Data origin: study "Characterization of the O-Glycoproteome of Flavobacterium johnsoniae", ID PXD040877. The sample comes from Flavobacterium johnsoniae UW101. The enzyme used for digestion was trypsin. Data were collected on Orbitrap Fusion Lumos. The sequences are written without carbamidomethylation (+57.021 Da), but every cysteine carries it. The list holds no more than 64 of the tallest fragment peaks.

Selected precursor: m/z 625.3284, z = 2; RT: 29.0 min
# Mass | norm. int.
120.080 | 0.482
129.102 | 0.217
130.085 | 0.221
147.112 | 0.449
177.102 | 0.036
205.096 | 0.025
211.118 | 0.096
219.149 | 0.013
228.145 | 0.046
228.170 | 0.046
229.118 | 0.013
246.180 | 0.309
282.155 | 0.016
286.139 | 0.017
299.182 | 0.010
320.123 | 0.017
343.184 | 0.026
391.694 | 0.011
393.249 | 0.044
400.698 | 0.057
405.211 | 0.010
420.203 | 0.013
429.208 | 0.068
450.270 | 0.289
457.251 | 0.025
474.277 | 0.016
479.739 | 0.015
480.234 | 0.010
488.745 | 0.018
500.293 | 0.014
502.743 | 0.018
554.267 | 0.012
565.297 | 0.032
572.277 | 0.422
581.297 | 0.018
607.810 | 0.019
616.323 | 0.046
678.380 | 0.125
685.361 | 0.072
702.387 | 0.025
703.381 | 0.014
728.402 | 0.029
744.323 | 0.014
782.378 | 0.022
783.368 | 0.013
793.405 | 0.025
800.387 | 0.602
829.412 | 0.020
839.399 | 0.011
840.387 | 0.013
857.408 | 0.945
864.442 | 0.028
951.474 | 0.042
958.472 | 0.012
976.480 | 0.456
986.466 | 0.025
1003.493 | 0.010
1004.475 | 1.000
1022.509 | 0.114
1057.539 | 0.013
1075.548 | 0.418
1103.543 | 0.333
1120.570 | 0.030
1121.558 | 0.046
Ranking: {"ARASADLDGFVK": "99%"}
Modified residues: none; Formula: C54H88N16O18; Calculated monoisotopic mass: 1248.6463 Da; Bond coverage: 10 of 11; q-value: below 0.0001; Source protein: Dihydrolipoyl dehydrogenase (Fjoh_2133, A5FI10); Location: 387-398; Neutral mass: 1248.642 Da
Explained peaks: 147.112 -> y1, 246.180 -> y2, 393.249 -> y3, 450.270 -> y4, 565.297 -> y5, 678.380 -> y6, 793.405 -> y7, 864.442 -> y8, 951.474 -> y9, 1022.509 -> y10, 228.145 -> b2, 299.182 -> b3, 457.251 -> b5, 572.277 -> b6, 685.361 -> b7, 343.184 -> b7++, 800.387 -> b8, 400.698 -> b8++, 857.408 -> b9, 429.208 -> b9++, 1004.475 -> b10, 502.743 -> b10++, 1103.543 -> b11, 129.102 -> y1-H2O, 130.085 -> y1-NH3, 228.170 -> y2-H2O, 581.297 -> y11-NH3++, 211.118 -> b2-NH3, 282.155 -> b3-NH3, 554.267 -> b6-H2O, 782.378 -> b8-H2O, 783.368 -> b8-NH3, 391.694 -> b8-H2O++, 839.399 -> b9-H2O, 840.387 -> b9-NH3, 420.203 -> b9-H2O++, 986.466 -> b10-H2O, 829.412 -> a9, 976.480 -> a10, 1075.548 -> a11, 616.323 -> parent-H2O++, 177.102 -> int(GF-CO), 205.096 -> int(GF), 229.118 -> int(DL), 286.139 -> int(LDG), 320.123 -> int(DGF), 120.080 -> imm F